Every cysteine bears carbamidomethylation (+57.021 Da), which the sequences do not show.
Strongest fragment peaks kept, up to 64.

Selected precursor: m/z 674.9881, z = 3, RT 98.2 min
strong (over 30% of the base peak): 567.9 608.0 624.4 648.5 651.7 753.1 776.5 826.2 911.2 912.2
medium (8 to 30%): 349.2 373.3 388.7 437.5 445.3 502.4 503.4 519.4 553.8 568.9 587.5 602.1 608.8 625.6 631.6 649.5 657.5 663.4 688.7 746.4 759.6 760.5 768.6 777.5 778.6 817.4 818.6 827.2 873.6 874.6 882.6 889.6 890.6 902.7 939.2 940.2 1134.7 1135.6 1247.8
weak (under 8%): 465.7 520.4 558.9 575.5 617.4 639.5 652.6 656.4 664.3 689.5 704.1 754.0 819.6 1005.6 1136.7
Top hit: AMK(+42.01)DEEKMELQEMQLK
Posterior probability: 45%
Alternative assignments: AMK(+42.01)DEEKMEIQEMQLK 45%
Leucine and isoleucine cannot be told apart here.
Precursor neutral mass: 2021.942 Da
Fragment annotation (first sequence): 519.4 is y4, 648.5 is y5, 776.5 is y6, 889.6 is y7, 445.3 is y7++, 575.5 is y9++, 639.5 is y10++, 704.1 is y11++, 768.6 is y12++, 826.2 is y13++, 911.2 is y14++, 608.0 is y14+++, 651.7 is y15+++, 373.3 is b3, 617.4 is b5, 746.4 is b6, 874.6 is b7, 1005.6 is b8, 503.4 is b8++, 1134.7 is b9, 567.9 is b9++, 624.4 is b10++, 688.7 is b11++, 753.1 is b12++, 882.6 is b14++, 939.2 is b15++, 558.9 is b9-H2O++, 873.6 is b14-H2O++, 502.4 is y4-NH3 or b12+++, 520.4 is y4 isotope, 649.5 is y5 isotope, 777.5 is y6 isotope, 890.6 is y7 isotope, 1135.6 is b9 isotope

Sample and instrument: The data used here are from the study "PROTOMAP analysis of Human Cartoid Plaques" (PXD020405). The sample analysed here came from Homo sapiens. Recorded for this sample: material: carotid atherosclerotic plaque tissue; clinical group: carotid atherosclerosis; method: SDS-PAGE in-gel tryptic digest, label-free LC-MS/MS; fraction: gel band 14. Proteins were proteolysed with trypsin. Fragment ions were generated by CID. Fragments were measured at unit resolution, so match them within 0.5 m/z.